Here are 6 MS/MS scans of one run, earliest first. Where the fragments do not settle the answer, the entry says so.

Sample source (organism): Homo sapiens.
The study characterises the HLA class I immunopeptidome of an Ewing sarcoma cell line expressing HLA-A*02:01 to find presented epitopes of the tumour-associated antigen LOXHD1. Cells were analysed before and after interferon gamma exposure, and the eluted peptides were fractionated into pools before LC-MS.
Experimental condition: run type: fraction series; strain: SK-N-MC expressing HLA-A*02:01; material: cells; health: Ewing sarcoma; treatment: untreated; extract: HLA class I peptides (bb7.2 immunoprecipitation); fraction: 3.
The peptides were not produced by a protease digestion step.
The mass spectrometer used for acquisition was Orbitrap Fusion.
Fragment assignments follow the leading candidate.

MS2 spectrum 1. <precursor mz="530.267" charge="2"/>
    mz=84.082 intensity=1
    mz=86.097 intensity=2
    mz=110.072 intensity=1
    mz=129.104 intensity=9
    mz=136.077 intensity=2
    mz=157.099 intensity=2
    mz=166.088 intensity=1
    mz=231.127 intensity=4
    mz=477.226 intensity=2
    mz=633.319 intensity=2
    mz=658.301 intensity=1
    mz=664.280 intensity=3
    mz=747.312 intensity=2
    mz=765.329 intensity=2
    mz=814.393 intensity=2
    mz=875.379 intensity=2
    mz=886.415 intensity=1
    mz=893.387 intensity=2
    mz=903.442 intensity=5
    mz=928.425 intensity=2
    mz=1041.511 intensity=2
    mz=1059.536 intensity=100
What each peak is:
- 84.082: imm. K-NH3
- 86.097: imm. L/I
- 110.072: imm. H
- 129.104: a2
- 136.077: imm. Y
- 157.099: b2
- 633.319: b6-H2O
- 814.393: b7
- 886.415: y7-NH3
- 903.442: y7
- 928.425: b8
Best candidate: GVDNKHYNL
Match confidence: 75%
Other possibilities: none in contention
Neutral mass: 1058.519 Da

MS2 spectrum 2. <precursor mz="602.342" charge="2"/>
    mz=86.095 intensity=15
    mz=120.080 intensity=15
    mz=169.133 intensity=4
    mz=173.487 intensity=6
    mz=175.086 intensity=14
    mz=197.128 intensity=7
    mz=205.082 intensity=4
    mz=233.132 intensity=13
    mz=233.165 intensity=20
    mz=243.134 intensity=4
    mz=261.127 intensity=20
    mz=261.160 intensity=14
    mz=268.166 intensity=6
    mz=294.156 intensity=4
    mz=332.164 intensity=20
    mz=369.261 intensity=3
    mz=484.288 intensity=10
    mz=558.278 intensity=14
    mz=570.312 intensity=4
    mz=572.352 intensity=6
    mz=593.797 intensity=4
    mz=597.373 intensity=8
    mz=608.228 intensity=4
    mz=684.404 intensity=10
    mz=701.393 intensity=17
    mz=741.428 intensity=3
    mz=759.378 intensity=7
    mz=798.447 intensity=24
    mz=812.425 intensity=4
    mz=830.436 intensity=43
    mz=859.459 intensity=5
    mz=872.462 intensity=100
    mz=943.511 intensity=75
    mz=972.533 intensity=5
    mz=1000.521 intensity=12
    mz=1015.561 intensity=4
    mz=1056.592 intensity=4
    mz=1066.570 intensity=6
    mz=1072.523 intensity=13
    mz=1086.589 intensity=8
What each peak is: nothing assigned
Best candidate: no confident match
Neutral mass: 1202.669 Da

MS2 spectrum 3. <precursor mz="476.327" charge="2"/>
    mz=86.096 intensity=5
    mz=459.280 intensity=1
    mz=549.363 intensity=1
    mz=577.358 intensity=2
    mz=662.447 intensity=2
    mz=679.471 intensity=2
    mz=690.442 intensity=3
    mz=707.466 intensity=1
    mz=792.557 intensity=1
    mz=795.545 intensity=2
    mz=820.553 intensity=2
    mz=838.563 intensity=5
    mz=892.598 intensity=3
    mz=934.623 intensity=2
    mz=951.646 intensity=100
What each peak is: nothing assigned
Best candidate: none found
Neutral mass: 950.639 Da

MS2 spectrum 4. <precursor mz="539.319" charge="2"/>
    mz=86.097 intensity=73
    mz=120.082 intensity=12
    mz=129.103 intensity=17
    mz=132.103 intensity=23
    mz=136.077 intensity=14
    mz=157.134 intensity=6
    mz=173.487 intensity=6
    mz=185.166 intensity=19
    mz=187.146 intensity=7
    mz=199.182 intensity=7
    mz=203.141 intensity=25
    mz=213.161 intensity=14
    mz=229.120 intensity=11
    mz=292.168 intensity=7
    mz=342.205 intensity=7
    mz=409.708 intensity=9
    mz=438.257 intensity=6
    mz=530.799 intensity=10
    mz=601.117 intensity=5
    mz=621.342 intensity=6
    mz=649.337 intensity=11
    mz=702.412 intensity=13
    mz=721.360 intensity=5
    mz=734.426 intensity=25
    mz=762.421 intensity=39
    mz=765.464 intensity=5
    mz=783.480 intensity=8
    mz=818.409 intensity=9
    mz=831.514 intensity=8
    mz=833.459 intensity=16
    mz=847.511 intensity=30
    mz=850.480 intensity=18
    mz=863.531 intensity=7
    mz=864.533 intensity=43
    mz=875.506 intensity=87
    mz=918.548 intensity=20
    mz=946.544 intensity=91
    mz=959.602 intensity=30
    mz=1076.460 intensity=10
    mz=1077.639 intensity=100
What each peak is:
- 86.097: imm. L/I
- 132.103: y1
- 136.077: imm. Y
- 203.141: y2
- 438.257: b7++
- 621.342: a5
- 649.337: b5
- 734.426: a6
- 762.421: b6
- 783.480: y7-H2O
- 847.511: a7
- 875.506: b7
- 918.548: a8
- 946.544: b8
- 1077.639: p
Best candidate: YLRDTLLAL
Match confidence: 85%
Other possibilities: none in contention
Calculated mass: 1076.6230 Da
Intensity explained: 65%
From protein: Membrane-associated tyrosine- and threonine-specific cdc2-inhibitory kinase (PKMYT1, Q99640)
Neutral mass: 1076.623 Da

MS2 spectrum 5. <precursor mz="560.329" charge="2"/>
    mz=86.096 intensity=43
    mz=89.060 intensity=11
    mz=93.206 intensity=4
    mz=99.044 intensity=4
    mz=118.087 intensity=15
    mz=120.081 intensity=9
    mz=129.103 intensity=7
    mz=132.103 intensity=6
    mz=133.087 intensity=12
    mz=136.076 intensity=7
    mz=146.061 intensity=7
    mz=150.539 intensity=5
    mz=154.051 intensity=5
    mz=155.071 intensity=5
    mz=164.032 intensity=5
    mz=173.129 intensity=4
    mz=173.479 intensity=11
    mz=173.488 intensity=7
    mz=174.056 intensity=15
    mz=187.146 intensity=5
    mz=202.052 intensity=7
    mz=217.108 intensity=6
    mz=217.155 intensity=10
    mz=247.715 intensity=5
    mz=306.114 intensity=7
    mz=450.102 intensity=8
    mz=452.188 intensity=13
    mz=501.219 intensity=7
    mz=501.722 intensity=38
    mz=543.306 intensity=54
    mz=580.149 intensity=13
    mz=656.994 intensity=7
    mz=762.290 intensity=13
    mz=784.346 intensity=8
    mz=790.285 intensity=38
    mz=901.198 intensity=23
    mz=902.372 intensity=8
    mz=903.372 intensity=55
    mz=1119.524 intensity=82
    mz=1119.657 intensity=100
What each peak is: nothing assigned
Best candidate: none found
Neutral mass: 1118.643 Da

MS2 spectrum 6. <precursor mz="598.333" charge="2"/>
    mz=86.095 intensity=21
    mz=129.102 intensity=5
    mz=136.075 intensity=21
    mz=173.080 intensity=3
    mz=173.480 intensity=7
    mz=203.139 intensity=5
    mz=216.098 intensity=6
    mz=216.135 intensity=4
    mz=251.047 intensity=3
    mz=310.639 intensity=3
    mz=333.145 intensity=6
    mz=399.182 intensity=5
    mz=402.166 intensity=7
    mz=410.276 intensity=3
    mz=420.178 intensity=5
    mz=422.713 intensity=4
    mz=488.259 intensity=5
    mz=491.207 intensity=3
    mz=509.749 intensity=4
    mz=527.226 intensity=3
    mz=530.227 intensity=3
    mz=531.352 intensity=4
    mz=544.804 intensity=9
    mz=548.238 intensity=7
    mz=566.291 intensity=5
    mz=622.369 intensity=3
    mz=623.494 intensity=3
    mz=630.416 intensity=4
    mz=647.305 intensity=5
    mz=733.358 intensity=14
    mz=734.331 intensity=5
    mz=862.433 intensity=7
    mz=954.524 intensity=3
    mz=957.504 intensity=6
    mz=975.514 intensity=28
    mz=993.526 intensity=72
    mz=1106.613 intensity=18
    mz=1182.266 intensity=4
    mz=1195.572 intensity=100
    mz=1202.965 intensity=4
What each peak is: nothing assigned
Best candidate: none found
Neutral mass: 1194.651 Da